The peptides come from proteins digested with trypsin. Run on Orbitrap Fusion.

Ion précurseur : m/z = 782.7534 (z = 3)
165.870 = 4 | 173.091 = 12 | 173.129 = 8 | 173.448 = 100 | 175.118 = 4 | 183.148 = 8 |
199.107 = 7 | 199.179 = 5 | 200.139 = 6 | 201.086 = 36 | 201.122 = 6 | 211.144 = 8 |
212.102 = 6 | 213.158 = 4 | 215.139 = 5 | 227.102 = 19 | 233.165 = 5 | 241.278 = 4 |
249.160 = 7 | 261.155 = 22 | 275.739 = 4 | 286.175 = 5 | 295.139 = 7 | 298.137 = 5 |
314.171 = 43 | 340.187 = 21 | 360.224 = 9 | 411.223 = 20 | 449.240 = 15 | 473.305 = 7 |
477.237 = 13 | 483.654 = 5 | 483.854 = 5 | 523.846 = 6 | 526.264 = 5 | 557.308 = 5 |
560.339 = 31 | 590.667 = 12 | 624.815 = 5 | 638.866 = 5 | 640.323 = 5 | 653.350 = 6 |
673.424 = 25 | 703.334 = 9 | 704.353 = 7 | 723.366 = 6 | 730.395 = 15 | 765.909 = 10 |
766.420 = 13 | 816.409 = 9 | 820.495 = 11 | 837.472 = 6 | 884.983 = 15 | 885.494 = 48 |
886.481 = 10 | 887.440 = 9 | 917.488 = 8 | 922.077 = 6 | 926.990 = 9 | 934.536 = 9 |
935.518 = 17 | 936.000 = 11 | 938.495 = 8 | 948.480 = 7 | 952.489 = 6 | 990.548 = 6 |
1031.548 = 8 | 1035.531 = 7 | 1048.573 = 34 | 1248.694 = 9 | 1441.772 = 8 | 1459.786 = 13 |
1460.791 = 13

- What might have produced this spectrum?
  AELYPEIAPNTVNNFISLVNK
P(correct): 0.90

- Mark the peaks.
  b3: 314.171
b2: 201.086
y9: 1048.573
y5: 560.339
y6: 673.424
y2: 261.155
internal PEI: 340.187
internal PEIA: 411.223
internal PE: 227.102
y17^2: 935.518
y13^2: 730.395
a4: 449.240
y13 13C: 1460.791
y13: 1459.786
b4: 477.237
a2: 173.091
y7: 820.495
y14^2: 765.909
y3: 360.224
y8: 934.536
b8: 887.440
b6: 703.334
b7: 816.409
y11: 1248.694
y17-NH3^2: 926.990
y13-H2O: 1441.772
internal TV-CO: 173.129
y9-NH3: 1031.548
y4: 473.305
internal PE-CO: 199.107
internal PN: 212.102
internal TV: 201.122
a3: 286.175
internal PNTVN: 526.264
internal LV: 213.158

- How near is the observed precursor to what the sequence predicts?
  Theoretical m/z 782.7495; mass error +5.0 ppm.

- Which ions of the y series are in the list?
  y2, y3, y4, y5, y6, y7, y8, y9, y11, y13, y14 and y17.

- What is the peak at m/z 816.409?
  m/z 816.409, ion b7, the first 7 residues (AELYPEI), charge 1+.

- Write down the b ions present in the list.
  b2, b3, b4, b6, b7 and b8.